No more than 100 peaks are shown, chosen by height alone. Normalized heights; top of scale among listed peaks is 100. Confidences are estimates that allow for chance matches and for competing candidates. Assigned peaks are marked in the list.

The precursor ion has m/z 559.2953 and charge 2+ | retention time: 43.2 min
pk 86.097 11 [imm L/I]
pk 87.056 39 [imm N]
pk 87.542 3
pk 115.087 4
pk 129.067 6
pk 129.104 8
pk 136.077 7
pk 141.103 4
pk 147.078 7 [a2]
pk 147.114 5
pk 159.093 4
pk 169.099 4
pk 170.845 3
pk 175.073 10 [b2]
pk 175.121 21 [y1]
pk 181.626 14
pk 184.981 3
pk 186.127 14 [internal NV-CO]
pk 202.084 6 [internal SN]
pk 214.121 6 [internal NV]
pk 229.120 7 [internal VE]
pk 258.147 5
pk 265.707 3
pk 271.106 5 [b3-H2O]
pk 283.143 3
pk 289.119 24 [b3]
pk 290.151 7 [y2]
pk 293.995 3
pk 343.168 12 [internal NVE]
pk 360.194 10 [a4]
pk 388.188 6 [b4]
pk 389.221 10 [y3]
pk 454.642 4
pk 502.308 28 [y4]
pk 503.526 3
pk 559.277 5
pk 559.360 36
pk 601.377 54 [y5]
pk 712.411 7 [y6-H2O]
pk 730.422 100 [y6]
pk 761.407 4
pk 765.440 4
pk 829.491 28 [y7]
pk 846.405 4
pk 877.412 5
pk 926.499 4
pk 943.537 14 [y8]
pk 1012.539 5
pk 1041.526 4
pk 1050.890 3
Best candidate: SSNVEVIVDR
Estimated probability: 0.99
Other possibilities: none in contention
Modified residues: none; Calculated mass: 1116.5775 Da; Backbone bonds with an ion: 8 of 9; Measured neutral mass: 1116.576 Da; Order not fixed by the main ion series: none

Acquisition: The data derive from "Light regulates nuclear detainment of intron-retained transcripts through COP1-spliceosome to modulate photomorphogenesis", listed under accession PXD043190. Sampled organism(s): Arabidopsis thaliana. Experimental condition: genotype: DCS1 overexpression (YFP tag); treatment: immunoprecipitation bait DCS1 (YFP tag). The proteins were cleaved with trypsin. Run on Orbitrap Fusion, fragmented with HCD.